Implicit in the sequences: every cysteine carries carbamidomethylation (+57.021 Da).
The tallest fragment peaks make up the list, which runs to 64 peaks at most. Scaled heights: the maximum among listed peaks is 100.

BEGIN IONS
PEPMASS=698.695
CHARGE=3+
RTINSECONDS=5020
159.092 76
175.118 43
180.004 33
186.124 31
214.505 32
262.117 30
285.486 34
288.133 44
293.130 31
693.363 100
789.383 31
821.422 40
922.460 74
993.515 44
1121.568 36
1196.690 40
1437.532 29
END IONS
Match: WTPGFSLLAQATQGFSQVR
Probability correct: 0.90
Other candidates: none close
Mods: none
Monoisotopic mass: 2093.0694 Da
Share of listed intensity explained: 65%
Cleavages seen: 8 of 18
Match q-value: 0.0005
Source protein: Cytochrome b-c1 complex subunit 2, mitochondrial (ASPBRDRAFT_56991, A0A1L9UC73)
Taxon: Aspergillus brasiliensis
Annotation: 159.092 = W immonium, 175.118 = y(1), 288.133 = b(2), 693.363 = y(6), 789.383 = b(7), 821.422 = y(7), 922.460 = y(8), 993.515 = y(9), 1121.568 = y(10)

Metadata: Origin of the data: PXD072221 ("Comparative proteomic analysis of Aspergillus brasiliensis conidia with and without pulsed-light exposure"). Sample: Aspergillus brasiliensis CBS 101740. Experimental condition: strain: CBS 101740; material: conidia; treatment: pulsed light; dose: 1.24 J/cm2. Proteolysis: trypsin. Measured on Q Exactive HF.